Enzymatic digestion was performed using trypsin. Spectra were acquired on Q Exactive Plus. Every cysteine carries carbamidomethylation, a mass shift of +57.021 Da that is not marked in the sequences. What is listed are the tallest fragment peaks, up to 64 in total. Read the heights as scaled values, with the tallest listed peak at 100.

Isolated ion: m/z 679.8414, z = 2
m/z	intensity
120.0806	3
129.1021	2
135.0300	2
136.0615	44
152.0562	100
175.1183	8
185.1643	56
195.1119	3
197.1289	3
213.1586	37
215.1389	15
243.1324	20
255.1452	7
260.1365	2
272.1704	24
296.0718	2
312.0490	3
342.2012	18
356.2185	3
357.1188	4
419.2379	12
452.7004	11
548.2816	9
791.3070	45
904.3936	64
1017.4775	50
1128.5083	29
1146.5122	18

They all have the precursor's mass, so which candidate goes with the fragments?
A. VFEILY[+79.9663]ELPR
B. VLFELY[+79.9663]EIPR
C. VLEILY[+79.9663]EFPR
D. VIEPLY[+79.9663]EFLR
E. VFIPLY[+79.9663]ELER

VLEILY[+79.9663]EFPR, option C. Per candidate, the matched b and y ions number 2 for A, 4 for B, 11 for C, 5 for D and 1 for E.

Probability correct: 99%
Labelled peaks:
mz,ion
120.0806,immonium F
175.1183,y1
185.1643,a2
213.1586,b2
215.1389,int. LE-CO
243.1324,int. LE
255.1452,y2-NH3
272.1704,y2
342.2012,b3
356.2185,int. LEI
357.1188,int. LY[+79.9663]
419.2379,y3
452.7004,y6++
548.2816,y4
791.3070,y5
904.3936,y6
1017.4775,y7
1128.5083,y8-H2O
1146.5122,y8